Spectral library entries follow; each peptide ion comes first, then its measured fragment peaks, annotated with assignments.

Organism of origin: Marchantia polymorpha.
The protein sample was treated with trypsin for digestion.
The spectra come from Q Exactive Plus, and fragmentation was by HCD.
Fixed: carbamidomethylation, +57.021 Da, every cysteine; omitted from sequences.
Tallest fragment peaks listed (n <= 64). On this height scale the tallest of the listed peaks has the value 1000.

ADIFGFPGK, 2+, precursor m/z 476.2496
```text
978.31   32
880.45   37 y8
851.46   36
765.42   67 y7
652.34   494 y6
508.28   51
505.27   325 y5
448.25   72 y4
437.25   24
401.28   21
401.22   22
369.12   219
358.25   34
355.07   46
345.22   95
329.19   24
318.18   34 int IFG
313.11   88
301.22   23
301.19   1000 y3
300.15   92 b3
299.06   186
295.10   234
288.20   26
283.18   101 y3-H2O
283.15   21
261.16   34 int IF
256.16   54
254.15   56
248.16   21
245.12   23
239.09   365
233.16   109 int IF-CO
229.12   31 int DI
227.02   26
225.04   132
221.08   45
204.13   118 y2
201.12   71 int DI-CO
199.18   29
187.07   139 b2
186.12   25 y2-H2O
175.12   132
173.09   48
171.11   32
167.06   126
159.08   89 a2
158.09   27
155.08   38 int PG
149.04   40
147.11   121 y1
145.10   27
143.12   34
141.07   98
136.08   298
136.07   24
133.09   25
130.09   45 y1-NH3
129.10   138 y1-H2O
120.08   249 F immonium
116.07   31
115.09   39
112.09   23
102.06   57
```
Match probability: 99%

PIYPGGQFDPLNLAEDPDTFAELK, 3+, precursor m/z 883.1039
```text
1462.71   105
1348.65   100 y12
1299.63   229 b12
1282.60   54 b12-NH3
1235.57   492 y11
1185.58   183 b11
1164.53   493 y10
1146.53   92 y10-H2O
1039.51   156
1035.49   375 y9
1019.54   91
1018.56   68
1017.52   54
975.45   833 b9
926.43   127
920.47   1000 y8
905.35   66
860.42   143 b8
823.41   88 y7
812.39   62
776.30   107
774.36   61
765.31   160
758.29   116
753.37   63
713.36   166 b7
708.39   159 y6
706.86   239
661.28   87 int PDTFAE
650.31   69
643.27   63
607.34   79 y5
602.25   479 int PGGQFD
601.79   68
585.30   63 b6
536.75   460
510.27   62 b5-H2O
488.23   84
487.23   54 int PGGQF
460.74   176 y8²⁺
460.27   136 y4
440.21   60 int DPLN
438.27   97 int PLNL
401.20   128
374.20   443 b3
362.20   67
340.16   64 int PGGQ
325.18   527 int PLN
296.12   52
263.10   56 int FD
260.20   136 y2
228.13   150 int LN
213.16   69
213.08   72 int DP
211.14   535 b2
201.09   67 int AE
200.14   139 int LN-CO
185.13   67 int LA
183.15   383 a2
147.11   143 y1
136.07   71 Y immonium
129.10   59 y1-H2O
120.08   303 F immonium
102.27   53
```
Match probability: 99%